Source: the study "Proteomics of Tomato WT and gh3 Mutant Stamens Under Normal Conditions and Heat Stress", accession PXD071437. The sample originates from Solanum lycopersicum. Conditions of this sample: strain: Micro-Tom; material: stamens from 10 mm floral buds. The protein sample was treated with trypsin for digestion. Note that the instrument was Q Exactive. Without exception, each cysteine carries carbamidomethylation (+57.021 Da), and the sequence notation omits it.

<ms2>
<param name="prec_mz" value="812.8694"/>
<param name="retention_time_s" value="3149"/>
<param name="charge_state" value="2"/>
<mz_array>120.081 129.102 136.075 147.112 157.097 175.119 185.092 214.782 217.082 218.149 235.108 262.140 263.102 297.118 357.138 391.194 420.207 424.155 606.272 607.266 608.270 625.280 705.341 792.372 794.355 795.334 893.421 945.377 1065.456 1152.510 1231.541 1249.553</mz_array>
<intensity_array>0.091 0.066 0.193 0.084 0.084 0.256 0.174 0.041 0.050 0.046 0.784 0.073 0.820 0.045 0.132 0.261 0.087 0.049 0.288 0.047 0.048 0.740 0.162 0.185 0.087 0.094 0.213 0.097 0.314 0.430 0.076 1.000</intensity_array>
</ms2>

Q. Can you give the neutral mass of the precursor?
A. The neutral mass is 1623.724 Da, from (m/z − 1.00728) × 2.

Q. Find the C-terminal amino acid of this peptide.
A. The residue is lysine (K).

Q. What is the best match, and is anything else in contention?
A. DFIPSGDTSVGEDSAK 0.99

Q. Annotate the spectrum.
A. 120.08: immonium F | 129.10: y1-H2O | 147.11: y1 | 157.10: VG internal | 185.09: PS internal | 217.08: DT internal | 218.15: y2 | 235.11: a2 | 263.10: b2 | 357.14: PSGD internal | 420.21: y4 | 606.27: y6 | 625.28: y13 2+ | 705.34: y7 | 792.37: y8 | 893.42: y9 | 1152.51: y12 | 1231.54: y13-H2O | 1249.55: y13

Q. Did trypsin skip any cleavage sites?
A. No missed sites.